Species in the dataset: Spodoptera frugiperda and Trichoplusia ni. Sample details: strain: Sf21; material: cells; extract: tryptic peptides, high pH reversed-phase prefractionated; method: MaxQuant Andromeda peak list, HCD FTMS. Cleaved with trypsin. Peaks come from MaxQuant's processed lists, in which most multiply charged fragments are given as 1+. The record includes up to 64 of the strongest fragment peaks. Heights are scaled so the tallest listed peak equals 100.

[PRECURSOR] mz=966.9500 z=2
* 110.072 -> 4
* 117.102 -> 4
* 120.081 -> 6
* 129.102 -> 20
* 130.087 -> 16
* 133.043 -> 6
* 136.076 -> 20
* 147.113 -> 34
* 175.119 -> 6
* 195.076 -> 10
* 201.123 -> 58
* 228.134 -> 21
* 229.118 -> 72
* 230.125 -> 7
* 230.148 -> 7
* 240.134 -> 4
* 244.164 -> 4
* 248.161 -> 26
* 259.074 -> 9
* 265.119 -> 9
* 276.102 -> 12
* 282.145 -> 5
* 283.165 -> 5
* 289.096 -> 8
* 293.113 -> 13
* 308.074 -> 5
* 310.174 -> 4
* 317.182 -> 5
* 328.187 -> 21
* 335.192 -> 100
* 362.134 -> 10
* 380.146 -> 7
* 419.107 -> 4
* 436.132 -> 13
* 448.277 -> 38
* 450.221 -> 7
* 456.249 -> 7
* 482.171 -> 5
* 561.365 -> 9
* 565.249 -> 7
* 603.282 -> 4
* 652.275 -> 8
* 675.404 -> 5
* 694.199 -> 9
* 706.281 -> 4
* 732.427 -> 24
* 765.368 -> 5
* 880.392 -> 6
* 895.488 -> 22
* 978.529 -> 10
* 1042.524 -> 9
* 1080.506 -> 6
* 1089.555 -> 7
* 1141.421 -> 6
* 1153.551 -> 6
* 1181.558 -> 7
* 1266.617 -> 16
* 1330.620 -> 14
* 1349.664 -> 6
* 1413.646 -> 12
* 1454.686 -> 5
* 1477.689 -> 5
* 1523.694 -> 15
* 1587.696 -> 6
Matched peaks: 147.113 y1, 248.161 y2, 335.192 y3, 448.277 y4, 561.365 y5, 675.404 y6, 732.427 y7, 895.488 y8, 1042.524 y9, 1330.620 y11, 229.118 b2, 328.187 b3, 456.249 b4, 603.282 b5, 129.102 y1-H2O, 130.087 y1-NH3, 230.148 y2-H2O, 317.182 y3-H2O, 978.529 y9-CH4SO, 1153.551 y10-NH3, 1266.617 y11-CH4SO, 1413.646 y12-CH4SO, 1587.696 y13-H2O, 310.174 b3-H2O, 201.123 a2, 228.134 internal VQ, 276.102 internal QM(ox), 289.096 internal C(cam)Q, 308.074 internal M(ox)C(cam), 436.132 internal QM(ox)C(cam), 482.171 internal M(ox)YGN, 133.043 imm C(cam), 136.076 imm Y
Likeliest peptide: DLVQM(ox)C(cam)QM(ox)YGNIISTK
Est. probability: 99%
Chemical formula: C80H133N21O28S3
Monoisotopic mass: 1931.8791 Da
Matched intensity: 75%
Bonds covered: 13 of 15
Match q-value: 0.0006
Observed mass: 1931.885 Da
Order taken from the database: D1-L2, C6-Q7